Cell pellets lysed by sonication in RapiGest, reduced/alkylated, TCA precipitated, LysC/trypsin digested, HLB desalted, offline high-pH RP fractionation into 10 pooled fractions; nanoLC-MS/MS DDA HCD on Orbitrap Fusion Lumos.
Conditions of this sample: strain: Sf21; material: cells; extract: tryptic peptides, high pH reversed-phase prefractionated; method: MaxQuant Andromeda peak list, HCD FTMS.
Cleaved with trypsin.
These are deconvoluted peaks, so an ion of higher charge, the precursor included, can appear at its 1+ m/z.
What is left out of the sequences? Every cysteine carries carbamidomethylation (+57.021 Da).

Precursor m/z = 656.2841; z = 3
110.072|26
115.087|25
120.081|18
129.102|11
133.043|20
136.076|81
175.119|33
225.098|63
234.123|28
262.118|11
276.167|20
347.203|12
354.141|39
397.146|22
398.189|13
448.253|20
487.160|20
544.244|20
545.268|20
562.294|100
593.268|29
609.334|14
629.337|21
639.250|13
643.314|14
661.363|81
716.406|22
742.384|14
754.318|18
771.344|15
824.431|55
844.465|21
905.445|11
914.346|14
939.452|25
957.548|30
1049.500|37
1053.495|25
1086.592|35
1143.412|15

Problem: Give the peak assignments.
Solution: 175.119 -> y1; 276.167 -> y2; 347.203 -> y3; 448.253 -> y4; 562.294 -> y5; 661.363 -> y6; 824.431 -> y7; 939.452 -> y8; 1053.495 -> y9; 398.189 -> b3; 754.318 -> b7; 914.346 -> b8; 1143.412 -> b10; 545.268 -> y5-NH3; 593.268 -> b6-CH4SO; 639.250 -> b6-H2O; 225.098 -> HS internal; 397.146 -> HSGD internal; 487.160 -> DPCN internal; 110.072 -> Imm-H; 133.043 -> Imm-C(cam); 136.076 -> Imm-Y

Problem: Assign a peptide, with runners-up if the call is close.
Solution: M(+15.99)IHSGDPCNDYVNTATR
P(correct): 0.95
Alternative assignments: nothing close